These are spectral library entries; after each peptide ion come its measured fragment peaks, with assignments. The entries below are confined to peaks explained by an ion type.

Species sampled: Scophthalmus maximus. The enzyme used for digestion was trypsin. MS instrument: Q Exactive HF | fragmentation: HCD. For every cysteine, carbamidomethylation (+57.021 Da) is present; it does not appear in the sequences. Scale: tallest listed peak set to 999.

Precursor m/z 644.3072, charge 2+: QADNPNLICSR
172.108 198 a2
175.119 122 y1
182.093 81 b2-18
183.076 79 b2-17
200.103 134 b2
212.103 83 int(NP)
230.077 71 int(DN)
262.152 75 y2
297.118 92 b3-18
298.101 52 b3-17
301.114 97 int(ADN)
315.128 46 b3
325.186 38 int(PNL)
411.162 92 b4-18
412.145 82 b4-17
422.181 307 y3
429.169 59 b4
430.227 225 y7^2
535.265 370 y4
623.241 47 b6-17
635.304 917 p-18^2
648.351 212 y5
736.326 80 b7-17
745.357 42 y6-17
762.399 207 y6
842.419 98 y7-17
859.446 999 y7
973.489 240 y8
1088.515 375 y9
1159.545 86 y10
Confidence in the match: 0.99

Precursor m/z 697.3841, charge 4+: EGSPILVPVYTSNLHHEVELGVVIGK
110.071 104 imm. H
129.102 140 y1-18
130.086 57 y1-17
136.076 408 imm. Y
147.112 131 y1
169.061 74 b2-18
169.134 452 int(VP-28)
183.150 296 int(PI-28)
187.072 81 b2
197.128 370 int(VP)
199.181 95 int(IL-28)
201.123 115 int(EV-28)
204.134 199 y2
211.144 187 int(PI)
227.176 131 int(IL)
229.118 68 int(EV)
256.093 92 b3-18
317.220 196 y3
324.227 239 int(PIL)
353.145 142 b4-18
360.189 59 int(PVY)
416.288 108 y4
423.300 178 int(PILV)
466.230 229 b5-18
484.242 109 b5
572.376 79 y6
579.316 222 b6-18
590.347 58 y11^2
597.320 222 b6
629.106 66 y23^4
632.336 82 y17^3
658.865 90 y12^2
678.380 122 b7-18
685.463 64 y7
730.734 137 y20^3
814.507 83 y8
815.949 186 y15^2
816.454 206 y15^2 iso1
864.446 107 b16-17^2
866.472 359 y16^2
913.582 60 y9
938.998 65 y17-18^2
939.498 111 y17-17^2
948.006 782 y17^2
948.506 999 y17^2 iso1
988.526 98 y18-18^2
997.542 192 y18^2
1046.071 792 y19^2
1095.601 131 y20^2
1179.665 97 y11
Confidence in the match: 0.99

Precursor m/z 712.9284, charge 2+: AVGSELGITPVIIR
143.118 299 a2
171.113 137 b2
175.119 206 y1
200.139 248 a3
228.134 280 b3
244.130 63 int(VGS)
256.094 70 int(GSE-18)
274.104 79 int(GSE)
288.203 42 y2
294.183 44 int(ITP-18)
297.157 46 b4-18
312.193 39 int(ITP)
315.167 42 b4
330.166 49 int(SEL)
387.190 78 int(GSEL)
426.197 96 b5-18
444.210 84 b5
529.298 54 a6
539.278 77 b6-18
557.292 54 b6
596.300 38 b7-18
597.409 241 y5
614.316 70 b7
698.457 419 y6
811.543 184 y7
868.562 999 y8
981.646 395 y9
1110.688 158 y10
1254.742 227 y12
Confidence in the match: 0.99

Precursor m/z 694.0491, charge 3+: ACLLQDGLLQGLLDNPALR
143.118 145 int(GL-28)
171.113 102 int(GL)
175.119 225 y1
186.087 115 int(QG)
199.180 85 int(LL-28)
201.124 87 int(LD-28)
204.079 54 a2
227.176 121 int(LL)
229.119 75 int(LD)
232.075 406 b2
242.150 234 int(LQ)
286.141 80 int(DGL)
299.173 128 int(LQG)
345.159 356 b3
399.222 87 int(DGLL)
414.196 67 int(LQDG)
456.293 319 y4
458.245 83 b4
539.803 130 y10-18^2
570.339 498 y5
685.362 999 y6
758.353 146 b7
781.428 55 y7-17
798.447 947 y7
843.441 121 a8
871.433 346 b8
911.535 251 y8
968.552 851 y9
984.515 107 b9
1079.586 168 y10-17
1096.609 333 y10
1169.593 143 b11
1209.689 77 y11
Confidence in the match: 0.99